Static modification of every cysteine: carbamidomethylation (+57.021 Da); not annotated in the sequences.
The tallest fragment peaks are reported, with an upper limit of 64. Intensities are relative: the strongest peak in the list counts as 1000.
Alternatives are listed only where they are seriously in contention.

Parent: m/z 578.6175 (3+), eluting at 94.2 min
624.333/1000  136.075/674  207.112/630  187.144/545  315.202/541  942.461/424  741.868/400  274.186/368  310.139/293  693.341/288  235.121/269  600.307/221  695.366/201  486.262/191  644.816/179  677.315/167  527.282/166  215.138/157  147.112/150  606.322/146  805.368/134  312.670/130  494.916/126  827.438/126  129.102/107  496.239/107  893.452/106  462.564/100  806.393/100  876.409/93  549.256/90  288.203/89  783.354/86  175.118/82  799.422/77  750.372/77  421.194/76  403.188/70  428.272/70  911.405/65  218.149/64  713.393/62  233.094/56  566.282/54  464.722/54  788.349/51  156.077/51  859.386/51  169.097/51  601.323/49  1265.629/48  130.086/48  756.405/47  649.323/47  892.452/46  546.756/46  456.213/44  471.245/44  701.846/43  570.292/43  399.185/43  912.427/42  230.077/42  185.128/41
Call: AYPHWQQQAPPDPAK (99%)
Molecular formula: C80H112N22O22 | Theoretical neutral mass: 1732.8322 Da | Intensity explained: 50% | From protein: Far upstream element-binding protein 1 (FUBP1, Q96AE4) | Protein positions: 513-527 | Taxon: Homo sapiens
Fragment ions:
624.333/1000[y6]  136.075/674[imm(Y)]  207.112/630[a2]  187.144/545[?]  315.202/541[y3]  942.461/424[?]  741.868/400[?]  274.186/368[?]  310.139/293[int(PPD)]  693.341/288[?]  235.121/269[?]  600.307/221[?]  695.366/201[y7]  486.262/191[?]  644.816/179[?]  677.315/167[int(PHWQQ)]  527.282/166[y5]  215.138/157[?]  147.112/150[y1]  606.322/146[y6-H2O]  805.368/134[int(PHWQQQ)]  312.670/130[y6++]  494.916/126[?]  827.438/126[?]  129.102/107[y1-H2O]  496.239/107[?]  893.452/106[?]  462.564/100[?]  806.393/100[?]  876.409/93[?]  549.256/90[int(PHWQ)]  288.203/89[?]  783.354/86[b6]  175.118/82[?]  799.422/77[?]  750.372/77[y13++]  421.194/76[int(PHW)]  403.188/70[?]  428.272/70[?]  911.405/65[b7]  218.149/64[y2]  713.393/62[?]  233.094/56[?]  566.282/54[?]  464.722/54[?]  788.349/51[?]  156.077/51[?]  859.386/51[?]  169.097/51[int(AP)]  601.323/49[?]  1265.629/48[y11]  130.086/48[y1-NH3]  756.405/47[?]  649.323/47[?]  892.452/46[?]  546.756/46[b9-H2O++]  456.213/44[b7++]  471.245/44[?]  701.846/43[y12++]  570.292/43[?]  399.185/43[?]  912.427/42[?]  230.077/42[?]  185.128/41[?]

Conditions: Organism of origin: Homo sapiens. Experimental condition: strain: K562; treatment: none (nuclear proteome); extract: nuclear extract, FASP digest; method: label-free, SAX fractionation; fraction: SAX pH 11. Precursors were fragmented using HCD.